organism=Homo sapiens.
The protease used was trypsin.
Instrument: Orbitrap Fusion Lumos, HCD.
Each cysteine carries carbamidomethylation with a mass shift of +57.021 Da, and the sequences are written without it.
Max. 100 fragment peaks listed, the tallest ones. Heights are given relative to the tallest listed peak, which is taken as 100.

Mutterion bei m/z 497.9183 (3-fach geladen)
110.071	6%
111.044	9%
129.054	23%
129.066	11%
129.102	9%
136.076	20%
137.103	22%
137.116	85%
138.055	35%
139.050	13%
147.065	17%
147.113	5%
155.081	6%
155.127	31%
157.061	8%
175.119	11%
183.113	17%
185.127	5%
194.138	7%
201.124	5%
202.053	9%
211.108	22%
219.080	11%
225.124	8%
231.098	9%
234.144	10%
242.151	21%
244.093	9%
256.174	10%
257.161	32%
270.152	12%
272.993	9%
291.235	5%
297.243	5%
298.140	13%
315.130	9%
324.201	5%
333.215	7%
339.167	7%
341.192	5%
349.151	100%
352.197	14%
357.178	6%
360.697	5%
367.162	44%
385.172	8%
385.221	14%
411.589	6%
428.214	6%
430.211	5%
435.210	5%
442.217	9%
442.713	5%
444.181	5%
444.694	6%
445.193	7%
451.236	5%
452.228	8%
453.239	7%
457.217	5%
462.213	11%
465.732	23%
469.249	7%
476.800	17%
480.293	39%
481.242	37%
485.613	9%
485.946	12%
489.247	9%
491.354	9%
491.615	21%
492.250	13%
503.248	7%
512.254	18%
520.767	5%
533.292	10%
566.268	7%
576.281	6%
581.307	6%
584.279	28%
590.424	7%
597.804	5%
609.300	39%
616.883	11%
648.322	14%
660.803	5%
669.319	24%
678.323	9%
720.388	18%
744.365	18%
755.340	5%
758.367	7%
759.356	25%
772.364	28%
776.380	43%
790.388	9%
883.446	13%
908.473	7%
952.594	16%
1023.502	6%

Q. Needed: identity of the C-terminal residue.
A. Lysine (K).

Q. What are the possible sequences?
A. R[Label:13C(6)15N(4)]NAEQYK[Label:13C(6)15N(2)]DQADK[Label:13C(6)15N(2)] [very high]

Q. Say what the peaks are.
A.
136.076  Imm-Y
137.116  y1-H2O
155.127  y1
270.152  y2
315.130  internal NAE
324.201  a3
341.192  y3
352.197  b3
360.697  y6++
451.236  y4-H2O
452.228  y4-NH3
469.249  y4
481.242  b4
492.250  precursor-NH3+++
503.248  b8-H2O++
512.254  b8++
566.268  y5-H2O
576.281  b9++
581.307  a5
584.279  y5
609.300  b5
660.803  b11-NH3++
669.319  b11++
720.388  y6
744.365  a6
755.340  b6-NH3
772.364  b6
883.446  y7
908.473  b7
1023.502  b8

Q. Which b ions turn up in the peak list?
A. b3, b4, b5, b6, b7, b8, b9 and b11.

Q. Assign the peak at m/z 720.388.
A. The peak at m/z 720.388 is assigned to y6, which represents the last 6 residues (KDQADK), charge 1+.

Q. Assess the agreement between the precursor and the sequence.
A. Theoretical m/z = 497.9181, thus error = +0.5 ppm.